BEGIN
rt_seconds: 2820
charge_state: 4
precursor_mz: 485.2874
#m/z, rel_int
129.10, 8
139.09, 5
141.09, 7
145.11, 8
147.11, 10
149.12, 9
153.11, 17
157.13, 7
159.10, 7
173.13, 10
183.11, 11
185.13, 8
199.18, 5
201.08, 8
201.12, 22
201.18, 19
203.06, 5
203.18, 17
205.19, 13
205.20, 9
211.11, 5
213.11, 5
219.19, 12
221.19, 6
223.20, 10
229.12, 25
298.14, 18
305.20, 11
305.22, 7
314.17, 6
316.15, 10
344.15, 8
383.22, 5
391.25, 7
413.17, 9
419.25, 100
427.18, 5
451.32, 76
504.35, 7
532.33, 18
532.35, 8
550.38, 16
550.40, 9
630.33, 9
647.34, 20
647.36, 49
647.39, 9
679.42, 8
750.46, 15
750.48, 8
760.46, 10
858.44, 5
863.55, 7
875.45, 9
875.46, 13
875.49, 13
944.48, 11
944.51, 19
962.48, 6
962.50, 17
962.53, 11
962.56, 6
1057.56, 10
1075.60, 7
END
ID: (itraq8)-NLDLDSIIAEVK(itraq8) [99%]
Modified residues: an iTRAQ 8-plex tag on the N-terminus and an iTRAQ 8-plex tag on K12 | Molecular formula: C72[13C]14H148N20[15N]2O27 | Calculated mass: 1937.1295 Da | Error: -4.6 ppm | Bond coverage: 10 of 11 | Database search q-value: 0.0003 | Observed mass: 1937.120 Da | Residues whose order the peaks leave open: A9-E10
Marked peaks: 173.13: int. SI-28, 201.08: int. AE, 201.12: int. SI, 203.06: int. DS, 229.12: int. LD, 298.14: int. LDS-18, 314.17: int. IAE, 316.15: int. LDS, 419.25: b1, 451.32: y1, 504.35: a2, 532.33: b2, 550.38: y2, 630.33: b3-17, 647.36: b3, 750.46: y4, 760.46: b4, 858.44: b5-17, 863.55: y5, 875.49: b5, 944.51: b6-18, 962.50: b6, 1057.56: b7-18, 1075.60: b7

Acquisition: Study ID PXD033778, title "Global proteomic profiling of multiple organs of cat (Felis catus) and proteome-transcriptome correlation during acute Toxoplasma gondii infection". The biological material was derived from Felis catus. Sample details: time: 7 days post-infection. Peptides were generated by digestion with trypsin. The spectra were recorded on TripleTOF 5600.